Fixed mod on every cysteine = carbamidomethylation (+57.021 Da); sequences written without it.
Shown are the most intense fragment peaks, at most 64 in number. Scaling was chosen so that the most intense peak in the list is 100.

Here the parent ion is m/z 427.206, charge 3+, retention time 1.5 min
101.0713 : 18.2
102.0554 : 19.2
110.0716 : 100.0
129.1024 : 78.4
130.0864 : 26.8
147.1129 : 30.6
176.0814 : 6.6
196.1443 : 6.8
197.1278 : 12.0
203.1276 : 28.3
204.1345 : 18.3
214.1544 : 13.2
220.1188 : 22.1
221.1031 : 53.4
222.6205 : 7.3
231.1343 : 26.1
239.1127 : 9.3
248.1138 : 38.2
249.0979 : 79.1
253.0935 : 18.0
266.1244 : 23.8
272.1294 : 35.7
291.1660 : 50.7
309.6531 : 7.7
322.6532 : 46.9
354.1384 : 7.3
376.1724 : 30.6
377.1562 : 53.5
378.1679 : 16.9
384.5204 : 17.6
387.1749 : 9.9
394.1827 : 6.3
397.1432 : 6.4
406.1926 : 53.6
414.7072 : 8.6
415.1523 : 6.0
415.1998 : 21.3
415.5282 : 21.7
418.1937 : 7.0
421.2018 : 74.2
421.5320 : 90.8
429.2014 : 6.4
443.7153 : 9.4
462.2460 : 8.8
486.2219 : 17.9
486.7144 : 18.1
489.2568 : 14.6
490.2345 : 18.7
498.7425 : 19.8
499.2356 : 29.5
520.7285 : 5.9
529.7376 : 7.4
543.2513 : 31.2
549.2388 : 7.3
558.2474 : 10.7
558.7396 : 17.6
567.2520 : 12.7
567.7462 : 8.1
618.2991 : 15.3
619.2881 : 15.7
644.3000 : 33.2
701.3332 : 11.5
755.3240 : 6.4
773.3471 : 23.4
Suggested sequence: QHQIETHDSGK (prob. 99%)
Modified residues: none
Calculated monoisotopic mass: 1278.5953 Da
Share of listed intensity explained: 84%
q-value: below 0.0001
Measured neutral mass: 1278.596 Da
Labelled peaks: 101.07 = a1 | 102.06 = imm. E | 110.07 = imm. H | 129.10 = y1-H2O | 130.09 = y1-NH3 | 147.11 = y1 | 204.13 = y2 | 221.10 = internal-TH-H2O | 239.11 = internal-TH | 248.11 = b2-H2O | 249.10 = b2-NH3 | 253.09 = internal-HD | 266.12 = b2 | 272.13 = y5²⁺ | 291.17 = y3 | 309.65 = b5-H2O²⁺ | 322.65 = y6²⁺ | 354.14 = internal-THD | 376.17 = b3-H2O | 377.16 = b3-NH3 | 378.17 = y7-H2O²⁺ | 384.52 = y10³⁺ | 387.17 = y7²⁺ | 394.18 = b3 | 397.14 = internal-HDSG | 406.19 = y4 | 421.20 = precursor-H2O³⁺ | 421.53 = precursor-NH3³⁺ | 429.20 = b7-NH3²⁺ | 443.72 = y8²⁺ | 486.22 = b8-H2O²⁺ | 486.71 = b8-NH3²⁺ | 489.26 = b4-H2O | 498.74 = y9-H2O²⁺ | 499.24 = y9-NH3²⁺ | 529.74 = b9-H2O²⁺ | 543.25 = y5 | 558.25 = b10-H2O²⁺ | 558.74 = b10-NH3²⁺ | 567.25 = b10²⁺ | 618.30 = b5-H2O | 619.29 = b5-NH3 | 644.30 = y6 | 755.32 = y7-H2O | 773.35 = y7

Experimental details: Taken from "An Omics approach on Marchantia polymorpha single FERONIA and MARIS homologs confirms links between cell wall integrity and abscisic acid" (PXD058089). The specimen is from Marchantia polymorpha. Sample conditions: run type: fraction series; material: thallus with rhizoids; pooled conditions: Tak-1, Tak-2, Mpfer-1, Mpmri-1; extract: strong cation exchange fractionation; fraction: SCX fraction 8. Enzyme used for proteolysis: trypsin. The spectra come from Q Exactive Plus, and fragmentation was by HCD.